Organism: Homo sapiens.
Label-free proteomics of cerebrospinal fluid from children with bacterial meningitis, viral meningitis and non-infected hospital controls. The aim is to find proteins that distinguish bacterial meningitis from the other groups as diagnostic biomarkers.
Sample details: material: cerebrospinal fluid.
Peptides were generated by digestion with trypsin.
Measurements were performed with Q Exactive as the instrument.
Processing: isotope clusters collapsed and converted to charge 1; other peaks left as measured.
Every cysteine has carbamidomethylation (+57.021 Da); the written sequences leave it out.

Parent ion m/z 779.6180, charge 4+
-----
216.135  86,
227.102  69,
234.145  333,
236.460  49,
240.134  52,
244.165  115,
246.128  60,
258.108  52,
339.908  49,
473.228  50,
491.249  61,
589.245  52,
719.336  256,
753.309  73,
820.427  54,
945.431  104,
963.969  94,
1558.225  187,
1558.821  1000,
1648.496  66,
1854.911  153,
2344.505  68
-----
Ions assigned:
| m/z | ion |
|---|---|
| 216.135 | y2-H2O |
| 234.145 | y2 |
| 246.128 | y4^2+ |
| 258.108 | internal-GEA |
| 473.228 | y8^2+ |
| 491.249 | y4 |
| 589.245 | b5 |
| 719.336 | y6 |
| 945.431 | y8 |
| 1558.225 | p^2+ |
| 1854.911 | y17 |
What it could be:
  EDSKEAEKSGEATDGARPQALPEPMQESK (low, 60%)